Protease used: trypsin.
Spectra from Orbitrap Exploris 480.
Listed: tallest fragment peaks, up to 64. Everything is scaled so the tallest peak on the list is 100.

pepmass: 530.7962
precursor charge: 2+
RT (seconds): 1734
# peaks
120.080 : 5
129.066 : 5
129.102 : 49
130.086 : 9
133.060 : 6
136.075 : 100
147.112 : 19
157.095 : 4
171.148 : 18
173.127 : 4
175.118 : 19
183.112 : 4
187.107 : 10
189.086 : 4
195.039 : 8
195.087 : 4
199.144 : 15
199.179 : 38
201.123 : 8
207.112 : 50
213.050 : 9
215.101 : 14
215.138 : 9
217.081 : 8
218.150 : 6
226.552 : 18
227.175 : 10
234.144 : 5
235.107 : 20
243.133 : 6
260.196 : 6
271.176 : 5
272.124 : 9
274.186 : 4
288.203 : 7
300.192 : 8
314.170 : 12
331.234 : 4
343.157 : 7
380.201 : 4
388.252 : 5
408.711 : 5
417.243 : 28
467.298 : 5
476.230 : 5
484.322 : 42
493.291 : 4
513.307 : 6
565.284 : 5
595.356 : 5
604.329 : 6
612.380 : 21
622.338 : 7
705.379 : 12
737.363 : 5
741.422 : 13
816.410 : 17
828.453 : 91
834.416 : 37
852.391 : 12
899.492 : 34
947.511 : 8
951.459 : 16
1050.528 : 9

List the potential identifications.
1) IIETSEGAIK, 99%

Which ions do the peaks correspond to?
y(1) 147.11
y(2) 260.20
y(3) 331.23
y(4) 388.25
y(6) 604.33
y(7) 705.38
y(8) 834.42
y(9) 947.51
b(2) 227.18
y(1)-H2O 129.10
y(1)-NH3 130.09
y(8)-H2O 816.41
y(8)-H2O++ 408.71
a(2) 199.18

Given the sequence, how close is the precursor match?
From the calculated m/z, 530.7979, an error of -3.1 ppm follows.

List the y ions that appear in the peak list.
y1, y2, y3, y4, y6, y7, y8 and y9.

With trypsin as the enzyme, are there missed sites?
None present.

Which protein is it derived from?
Fructose-1,6-bisphosphate aldolase, class II (Ferpe_0489, H9UAT4), residues 45 to 54.